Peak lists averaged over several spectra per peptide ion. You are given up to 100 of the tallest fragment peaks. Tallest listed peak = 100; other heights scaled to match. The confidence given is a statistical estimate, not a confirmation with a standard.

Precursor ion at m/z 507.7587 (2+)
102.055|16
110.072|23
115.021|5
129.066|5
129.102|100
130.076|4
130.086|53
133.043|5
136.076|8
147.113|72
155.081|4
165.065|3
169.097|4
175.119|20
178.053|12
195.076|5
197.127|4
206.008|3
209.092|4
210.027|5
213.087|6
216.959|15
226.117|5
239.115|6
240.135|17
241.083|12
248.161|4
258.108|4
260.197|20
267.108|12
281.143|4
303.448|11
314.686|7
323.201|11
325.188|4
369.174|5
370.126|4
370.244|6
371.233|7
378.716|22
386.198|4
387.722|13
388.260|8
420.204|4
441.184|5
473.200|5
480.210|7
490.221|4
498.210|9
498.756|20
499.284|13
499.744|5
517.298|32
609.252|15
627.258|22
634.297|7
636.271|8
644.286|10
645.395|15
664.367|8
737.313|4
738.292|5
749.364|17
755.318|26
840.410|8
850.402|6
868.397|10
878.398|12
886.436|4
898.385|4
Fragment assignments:
102.055 → E immonium
129.102 → y1-H2O
130.086 → y1-NH3
147.113 → y1
213.087 → a2
241.083 → b2
258.108 → int EQ
260.197 → y2
314.686 → y5-NH3++
323.201 → y5++
370.126 → b3
370.244 → y3-H2O
371.233 → y3-NH3
378.716 → y6-H2O++
386.198 → int KEQ
387.722 → y6++
388.260 → y3
480.210 → b4-H2O
498.756 → p-H2O++
499.284 → y4-H2O
517.298 → y4
609.252 → b5-H2O
627.258 → b5
645.395 → y5
737.313 → b6-H2O
738.292 → b6-NH3
755.318 → b6
840.410 → a7
850.402 → b7-H2O
868.397 → b7
Possible sequences:
1. Q[-17.0265]EEKEQIK 99%
Modifications: cyclisation to pyroglutamate on Q1
Chemical formula: C43H71N11O17
Theoretical neutral mass: 1013.5029 Da
Share of listed intensity explained: 65%
Bond coverage: 6 of 7

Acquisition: Derived from Escherichia coli. The fragments were produced by HCD.